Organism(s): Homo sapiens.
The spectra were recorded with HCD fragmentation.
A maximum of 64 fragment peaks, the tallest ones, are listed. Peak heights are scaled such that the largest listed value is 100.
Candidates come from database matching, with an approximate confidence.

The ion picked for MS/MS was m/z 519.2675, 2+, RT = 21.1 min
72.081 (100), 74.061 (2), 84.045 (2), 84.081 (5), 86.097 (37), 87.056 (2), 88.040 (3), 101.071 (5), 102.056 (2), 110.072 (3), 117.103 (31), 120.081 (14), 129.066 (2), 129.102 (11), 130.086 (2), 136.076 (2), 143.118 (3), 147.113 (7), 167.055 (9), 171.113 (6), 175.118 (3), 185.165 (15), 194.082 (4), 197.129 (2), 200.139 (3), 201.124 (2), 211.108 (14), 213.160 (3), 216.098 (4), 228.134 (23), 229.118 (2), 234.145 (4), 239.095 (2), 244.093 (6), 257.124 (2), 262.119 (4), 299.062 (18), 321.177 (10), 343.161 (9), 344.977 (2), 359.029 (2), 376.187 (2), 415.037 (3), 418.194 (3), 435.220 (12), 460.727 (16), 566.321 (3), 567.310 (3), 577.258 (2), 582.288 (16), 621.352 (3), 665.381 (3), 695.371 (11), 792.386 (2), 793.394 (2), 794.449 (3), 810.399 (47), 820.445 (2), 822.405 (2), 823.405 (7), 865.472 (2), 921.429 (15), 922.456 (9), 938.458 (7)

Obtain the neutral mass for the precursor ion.
Evaluating 2 × (m/z − 1.00728) gives 1036.520 Da.

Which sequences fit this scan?
VQDLFNSSK, secure

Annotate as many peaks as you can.
72.08: immonium V
810.40: y7
86.10: immonium L/I
228.13: b2
582.29: y5
460.73: y8-H2O^2
921.43: y8-NH3
211.11: b2-NH3
120.08: immonium F
435.22: y4
695.37: y6
129.10: y1-H2O
321.18: y3
343.16: b3
147.11: y1
938.46: y8
244.09: int QD
84.08: immonium K-NH3
101.07: immonium Q
234.15: y2
262.12: int FN
216.10: int QD-CO
418.19: y4-NH3
200.14: a2
88.04: immonium D
201.12: int DL-CO
84.05: immonium Q-NH3
87.06: immonium N
229.12: int DL
376.19: int DLF
130.09: y1-NH3
792.39: y7-H2O